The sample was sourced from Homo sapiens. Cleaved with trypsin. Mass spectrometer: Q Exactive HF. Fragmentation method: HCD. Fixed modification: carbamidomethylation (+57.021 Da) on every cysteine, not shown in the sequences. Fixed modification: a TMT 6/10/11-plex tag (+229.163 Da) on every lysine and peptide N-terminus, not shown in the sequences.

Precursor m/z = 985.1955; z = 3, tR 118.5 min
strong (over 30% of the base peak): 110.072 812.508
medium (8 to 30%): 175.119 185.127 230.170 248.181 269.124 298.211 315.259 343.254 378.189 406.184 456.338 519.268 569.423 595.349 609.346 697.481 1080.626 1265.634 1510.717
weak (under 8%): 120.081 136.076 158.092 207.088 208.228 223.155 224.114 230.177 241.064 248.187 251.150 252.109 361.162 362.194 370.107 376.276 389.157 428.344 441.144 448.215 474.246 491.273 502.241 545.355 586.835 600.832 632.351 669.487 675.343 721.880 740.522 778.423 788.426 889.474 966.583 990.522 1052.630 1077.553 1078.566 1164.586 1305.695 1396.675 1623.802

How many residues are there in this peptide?
25 residues in total.

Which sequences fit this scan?
LLLQDPGNHLINMTSSTTLNLSADR (0.99)

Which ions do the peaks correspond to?
y1 (175.119) | y4 (448.215) | y6 (675.343) | y7 (788.426) | y8 (889.474) | y9 (990.522) | y10 (1077.553) | y11 (1164.586) | y12 (1265.634) | y13 (1396.675) | y14 (1510.717) | y15 (1623.802) | b1 (343.254) | b2 (456.338) | b3 (569.423) | b4 (697.481) | b5 (812.508) | b7 (966.583) | b8 (1080.626) | b9++ (609.346) | y1-NH3 (158.092) | b9-NH3++ (600.832) | a1 (315.259) | a2 (428.344) | a4 (669.487) | a8 (1052.630) | HL-CO internal (223.155) | NH-CO internal (224.114) | HL internal (251.150) | NH internal (252.109) | PGN internal (269.124) | PGNH internal (406.184) | PGNHL internal (519.268) | PGNHLI internal (632.351) | imm(H) (110.072) | whole tag (230.170) | y10 13C (1078.566)